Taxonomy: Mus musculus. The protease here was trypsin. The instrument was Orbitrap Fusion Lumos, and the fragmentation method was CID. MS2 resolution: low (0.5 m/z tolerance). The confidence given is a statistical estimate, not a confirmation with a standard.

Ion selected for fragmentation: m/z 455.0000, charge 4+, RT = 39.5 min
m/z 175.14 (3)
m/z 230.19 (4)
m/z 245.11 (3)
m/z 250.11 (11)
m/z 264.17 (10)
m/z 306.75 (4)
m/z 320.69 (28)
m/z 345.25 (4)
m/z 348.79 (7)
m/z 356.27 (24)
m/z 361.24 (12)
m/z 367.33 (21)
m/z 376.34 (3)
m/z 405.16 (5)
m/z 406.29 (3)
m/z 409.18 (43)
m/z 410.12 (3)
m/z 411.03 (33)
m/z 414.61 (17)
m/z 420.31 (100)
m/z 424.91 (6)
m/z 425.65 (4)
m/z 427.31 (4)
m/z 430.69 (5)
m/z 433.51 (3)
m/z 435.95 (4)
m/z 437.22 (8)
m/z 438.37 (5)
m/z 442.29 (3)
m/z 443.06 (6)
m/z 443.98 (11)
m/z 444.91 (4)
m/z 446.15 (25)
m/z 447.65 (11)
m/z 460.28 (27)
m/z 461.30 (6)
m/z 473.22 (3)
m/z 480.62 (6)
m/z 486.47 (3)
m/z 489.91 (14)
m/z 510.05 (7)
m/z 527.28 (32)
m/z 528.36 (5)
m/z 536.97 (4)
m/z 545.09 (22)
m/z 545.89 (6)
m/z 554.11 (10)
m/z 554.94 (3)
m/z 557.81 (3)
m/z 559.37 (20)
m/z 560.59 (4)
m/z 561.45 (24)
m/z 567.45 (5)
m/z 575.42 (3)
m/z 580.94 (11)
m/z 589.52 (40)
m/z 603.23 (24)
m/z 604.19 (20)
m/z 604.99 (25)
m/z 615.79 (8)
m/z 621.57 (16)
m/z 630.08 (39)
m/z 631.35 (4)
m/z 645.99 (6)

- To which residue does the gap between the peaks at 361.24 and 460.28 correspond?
  gap=99.04; residue=valine (V); residue mass=99.07

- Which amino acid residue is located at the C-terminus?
  Arginine, symbol R.

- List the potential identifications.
  [TMT6plex]-C[Carbamidomethyl]HLAQAPNHVVVSR (0.99)

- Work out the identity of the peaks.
  175.14 y1; 264.17 b2^2; 320.69 b3^2; 356.27 b4^2; 361.24 y3; 420.31 b5^2 or b9^3; 460.28 y4; 461.30 y4 M+1; 489.91 y9^2; 527.28 b2; 528.36 b2 M+1; 554.11 y10^2; 559.37 y5; 561.45 b8^2; 589.52 y11^2; 630.08 b9^2

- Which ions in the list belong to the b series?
  b2, b3, b4, b8 and b9.

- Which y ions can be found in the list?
  y1, y3, y4, y5, y9, y10 and y11.